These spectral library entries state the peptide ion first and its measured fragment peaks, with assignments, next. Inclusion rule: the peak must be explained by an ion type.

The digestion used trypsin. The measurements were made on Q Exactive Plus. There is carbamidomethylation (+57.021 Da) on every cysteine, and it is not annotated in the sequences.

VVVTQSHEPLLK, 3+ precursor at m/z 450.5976
1052.566 = 14 = y9 | 823.463 = 17 = y7 | 625.856 = 16 = y11++ | 576.325 = 48 = y10++
567.320 = 4 = y10-H2O++ | 526.789 = 27 = y9++ | 517.782 = 11 = y9-H2O++ | 470.335 = 20 = y4
467.756 = 15 = y8-NH3++ | 260.196 = 20 = y2 | 199.144 = 41 = b2 | 171.149 = 100 = a2
147.113 = 58 = y1 | 130.086 = 35 = y1-NH3 | 129.102 = 57 = y1-H2O | 110.071 = 14 = immonium H
102.055 = 19 = immonium E | 101.071 = 12 = immonium Q
P(correct): 0.99